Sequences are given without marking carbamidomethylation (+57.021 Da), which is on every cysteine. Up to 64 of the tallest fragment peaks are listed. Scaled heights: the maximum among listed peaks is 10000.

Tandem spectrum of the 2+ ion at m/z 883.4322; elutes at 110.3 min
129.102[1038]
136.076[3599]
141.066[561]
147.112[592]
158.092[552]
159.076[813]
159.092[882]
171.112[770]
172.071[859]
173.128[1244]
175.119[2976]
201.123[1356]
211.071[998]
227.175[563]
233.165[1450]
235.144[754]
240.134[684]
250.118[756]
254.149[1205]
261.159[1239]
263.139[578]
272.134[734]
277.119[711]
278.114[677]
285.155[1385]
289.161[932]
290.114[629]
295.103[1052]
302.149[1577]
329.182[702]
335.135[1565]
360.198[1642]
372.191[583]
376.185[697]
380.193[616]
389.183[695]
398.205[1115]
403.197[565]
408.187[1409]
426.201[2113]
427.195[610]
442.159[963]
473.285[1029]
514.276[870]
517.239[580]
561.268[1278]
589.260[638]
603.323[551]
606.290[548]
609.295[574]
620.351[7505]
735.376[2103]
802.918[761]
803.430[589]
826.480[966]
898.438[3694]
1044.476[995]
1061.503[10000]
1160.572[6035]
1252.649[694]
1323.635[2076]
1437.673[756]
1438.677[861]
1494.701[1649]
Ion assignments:
175.119 y1
289.161 y2
360.198 y3
473.285 y4
620.351 y5
735.376 y6
898.438 y7
1061.503 y8
1160.572 y9
1323.635 y10
1437.673 y11
1494.701 y12
159.076 b2
329.182 b4
606.290 b6
158.092 y1-NH3
272.134 y2-NH3
603.323 y5-NH3
1044.476 y8-NH3
141.066 b2-H2O
254.149 b3-H2O
426.201 b5-NH3
589.260 b6-NH3
171.112 int LG
172.071 int GN
173.128 int SL-CO
201.123 int SL
233.165 int FL-CO
235.144 int YV-CO
250.118 int NY-CO
261.159 int FL
263.139 int YV
278.114 int NY
285.155 int LGN
335.135 int GNY
376.185 int DFL
442.159 int YYD
136.076 imm. Y
1438.677 y11 iso1
Leading candidate: ASLGNYVYYDFLANR (firm)
Chemical formula: C82H116N20O24
Monoisotopic mass: 1764.8471 Da
Share of listed intensity explained: 77%
Bonds covered: 13 of 14
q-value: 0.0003
Measured neutral mass: 1764.850 Da

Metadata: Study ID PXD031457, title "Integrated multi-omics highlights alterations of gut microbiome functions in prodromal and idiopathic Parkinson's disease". Sample details: organism: human gut metagenome; material: feces. Digested with trypsin. The experiment used Q Exactive HF as its mass spectrometer.